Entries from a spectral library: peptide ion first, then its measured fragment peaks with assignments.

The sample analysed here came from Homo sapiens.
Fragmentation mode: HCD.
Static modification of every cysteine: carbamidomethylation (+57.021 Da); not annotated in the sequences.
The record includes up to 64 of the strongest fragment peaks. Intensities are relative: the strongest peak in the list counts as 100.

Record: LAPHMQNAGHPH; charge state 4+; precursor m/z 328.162
- (110.07 : 36) <imm. H>
- (138.07 : 2) <y1-H2O>
- (141.10 : 2) <AP-CO internal>
- (149.08 : 2)
- (156.08 : 19) <y1>
- (157.13 : 27) <a2>
- (162.10 : 4)
- (166.06 : 9)
- (167.09 : 2) <GH-CO internal>
- (169.10 : 2) <AP internal>
- (174.99 : 3)
- (185.13 : 8) <b2>
- (192.10 : 2)
- (193.11 : 5)
- (195.09 : 4) <GH internal>
- (195.60 : 3) <y3²⁺>
- (207.13 : 8)
- (217.11 : 2)
- (224.11 : 2) <y4²⁺>
- (226.08 : 2)
- (235.12 : 100) <y2-H2O>
- (253.13 : 57) <y2>
- (259.63 : 2) <y5²⁺>
- (260.11 : 3) <MQ internal>
- (266.13 : 4) <AGH internal>
- (269.11 : 10) <HM internal>
- (288.15 : 3)
- (296.12 : 2)
- (306.16 : 2) <APH internal>
- (309.13 : 2)
- (317.65 : 2)
- (337.81 : 3)
- (354.17 : 8)
- (363.14 : 2)
- (366.16 : 5) <PHM internal>
- (372.18 : 3) <y3-H2O>
- (379.16 : 4)
- (380.17 : 4) <NAGH internal>
- (383.19 : 2)
- (397.17 : 3) <HMQ internal>
- (425.16 : 2)
- (437.69 : 2) <y8-NH3²⁺>
- (446.18 : 2)
- (447.21 : 13) <y4>
- (457.20 : 2)
- (463.21 : 2)
- (474.18 : 2)
- (491.20 : 3)
- (494.23 : 5)
- (511.21 : 5) <HMQN internal>
- (514.21 : 2)
- (518.25 : 6) <y5>
- (528.24 : 3)
- (591.24 : 4)
- (608.27 : 7) <PHMQN internal>
- (615.27 : 3) <y6-NH3>
- (622.24 : 4)
- (632.30 : 4) <y6>
- (639.27 : 3)
- (679.30 : 2) <PHMQNA internal>
- (719.30 : 2)
- (726.30 : 3)
- (743.33 : 3) <y7-NH3>
- (759.31 : 2)
Certainty: 0.99